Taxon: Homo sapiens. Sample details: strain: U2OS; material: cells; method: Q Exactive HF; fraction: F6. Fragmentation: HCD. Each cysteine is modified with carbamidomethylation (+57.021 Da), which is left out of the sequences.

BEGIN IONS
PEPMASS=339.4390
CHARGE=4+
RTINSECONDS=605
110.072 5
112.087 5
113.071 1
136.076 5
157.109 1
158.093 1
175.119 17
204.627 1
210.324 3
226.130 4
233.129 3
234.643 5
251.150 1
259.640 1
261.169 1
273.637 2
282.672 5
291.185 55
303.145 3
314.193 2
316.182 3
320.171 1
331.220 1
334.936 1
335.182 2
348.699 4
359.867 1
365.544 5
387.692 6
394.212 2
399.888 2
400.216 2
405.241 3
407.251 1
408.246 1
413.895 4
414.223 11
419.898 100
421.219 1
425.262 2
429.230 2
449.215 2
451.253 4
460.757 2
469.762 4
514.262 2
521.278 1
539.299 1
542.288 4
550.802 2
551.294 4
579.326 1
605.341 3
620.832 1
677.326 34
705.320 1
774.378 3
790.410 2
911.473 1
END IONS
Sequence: PYRELDIHRR
Probability: 99%
Modifications: none
Chemical formula: C59H95N21O16
Matched intensity: 74%
Bond coverage: 9 of 9
Measured neutral mass: 1353.727 Da
Explained peaks:
419.898 y9+++
291.185 y4++
175.119 y1+
387.692 b6++
365.544 y8+++
282.672 y4-NH3++
110.072 Imm-H
112.087 Imm-R-NH3
234.643 y3++
136.076 Imm-Y
348.699 y5++
451.253 y3-NH3+
469.762 y7++
226.130 y3-NH3++
405.241 y6++
233.129 a2+
774.378 b6+
514.262 int. RELD
460.757 y7-H2O++
335.182 p-NH3++++
314.193 y2-NH3+
273.637 b4++
449.215 int. YRE
394.212 b9+++
157.109 y1-H2O+
620.832 y9-NH3++
334.936 p-H2O++++
407.251 int. IHR
539.299 y8-NH3++
320.171 int. YR
158.093 y1-NH3+
251.150 int. IH
331.220 y2+